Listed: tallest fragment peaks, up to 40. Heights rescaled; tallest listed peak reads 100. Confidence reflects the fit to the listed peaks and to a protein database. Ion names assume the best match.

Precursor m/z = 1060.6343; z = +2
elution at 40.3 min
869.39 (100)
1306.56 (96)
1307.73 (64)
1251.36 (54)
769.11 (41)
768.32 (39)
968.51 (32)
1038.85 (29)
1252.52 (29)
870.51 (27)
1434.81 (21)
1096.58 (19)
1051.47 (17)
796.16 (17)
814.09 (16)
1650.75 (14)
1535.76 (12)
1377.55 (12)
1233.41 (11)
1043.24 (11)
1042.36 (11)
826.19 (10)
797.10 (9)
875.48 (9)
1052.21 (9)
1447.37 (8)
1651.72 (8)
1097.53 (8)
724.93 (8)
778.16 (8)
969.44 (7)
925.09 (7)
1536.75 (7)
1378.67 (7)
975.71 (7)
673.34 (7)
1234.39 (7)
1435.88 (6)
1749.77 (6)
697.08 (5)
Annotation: {"y7": 673.34, "y9": 869.39, "y10": 968.51, "y11": 1096.58, "y13": 1306.56, "y14": 1377.55, "y15": 1434.81, "y16": 1535.76, "y16^2": 768.32, "y17": 1650.75, "y17^2": 826.19, "y18": 1749.77, "y18^2": 875.48, "y19^2": 925.09, "y20^2": 975.71, "b9": 814.09, "b13": 1251.36, "b9-H2O": 796.16, "b13-H2O": 1233.41, "prec-H2O^2": 1051.47, "b9-H2O+i": 797.10, "y9+i": 870.51, "y10+i": 969.44, "y11+i": 1097.53, "b13+i": 1252.52, "y13+i": 1307.73, "y14+i": 1378.67, "y15+i": 1435.88, "y16+i": 1536.75, "y17+i": 1651.72}
Match: GLTVVDTGAPIKVPVGLGTLGR (very strong)
PTMs: none
Precursor error: +8.3 ppm
Share of listed intensity explained: 83%
Protein match: ATP synthase subunit beta (atpD, A0A2T5IN88)
Position in protein: 75-96
Taxon: Trichococcus patagoniensis

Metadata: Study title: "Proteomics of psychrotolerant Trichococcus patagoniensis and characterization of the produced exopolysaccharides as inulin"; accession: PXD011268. The sample material stems from Trichococcus patagoniensis. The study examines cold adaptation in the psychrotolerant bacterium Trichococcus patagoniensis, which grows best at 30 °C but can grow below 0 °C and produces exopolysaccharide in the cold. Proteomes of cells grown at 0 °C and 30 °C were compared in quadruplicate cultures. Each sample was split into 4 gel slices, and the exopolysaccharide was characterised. Recorded for this sample: strain: DSM 18806T; material: cells; treatment: growth at 0 °C; extract: French press lysate, in-gel tryptic digest; fraction: gel slice b. Peptides were generated by digestion with trypsin. MS instrument: LTQ Orbitrap | fragmentation: CID. Fragment masses are of low resolution, good to about 0.5 m/z.